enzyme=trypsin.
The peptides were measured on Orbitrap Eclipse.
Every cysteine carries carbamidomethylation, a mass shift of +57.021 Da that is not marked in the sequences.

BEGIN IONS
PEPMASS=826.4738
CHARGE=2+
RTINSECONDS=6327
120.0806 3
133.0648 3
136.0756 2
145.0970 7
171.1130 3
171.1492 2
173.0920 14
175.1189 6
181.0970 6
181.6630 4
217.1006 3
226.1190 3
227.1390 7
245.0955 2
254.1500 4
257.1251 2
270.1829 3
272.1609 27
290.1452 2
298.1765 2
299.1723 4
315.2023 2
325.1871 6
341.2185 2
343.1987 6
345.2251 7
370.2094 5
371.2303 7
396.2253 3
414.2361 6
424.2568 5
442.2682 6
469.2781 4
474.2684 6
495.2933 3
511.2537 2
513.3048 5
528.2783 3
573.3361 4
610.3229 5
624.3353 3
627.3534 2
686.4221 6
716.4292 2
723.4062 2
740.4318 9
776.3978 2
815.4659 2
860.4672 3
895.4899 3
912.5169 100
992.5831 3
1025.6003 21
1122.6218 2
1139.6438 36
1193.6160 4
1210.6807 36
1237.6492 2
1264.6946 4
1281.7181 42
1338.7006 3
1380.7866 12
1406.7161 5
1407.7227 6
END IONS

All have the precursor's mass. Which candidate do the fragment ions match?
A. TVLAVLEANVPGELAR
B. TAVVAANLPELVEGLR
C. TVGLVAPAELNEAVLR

B

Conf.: 99%
Fragment annotation: 175.1189 is y1 | 345.2251 is y3 | 474.2684 is y4 | 573.3361 is y5 | 686.4221 is y6 | 815.4659 is y7 | 912.5169 is y8 | 1025.6003 is y9 | 1139.6438 is y10 | 1210.6807 is y11 | 1281.7181 is y12 | 1380.7866 is y13 | 173.0920 is b2 | 272.1609 is b3 | 371.2303 is b4 | 442.2682 is b5 | 513.3048 is b6 | 627.3534 is b7 | 740.4318 is b8 | 895.4899 is y8-17 | 1122.6218 is y10-17 | 1264.6946 is y12-17 | 254.1500 is b3-18 | 424.2568 is b5-18 | 495.2933 is b6-18 | 610.3229 is b7-17 | 723.4062 is b8-17 | 145.0970 is a2 | 171.1130 is int AV | 257.1251 is int AAN | 270.1829 is int AVV | 299.1723 is int ANL | 325.1871 is int NLP | 341.2185 is int AVVA | 370.2094 is int AANL | 396.2253 is int ANLP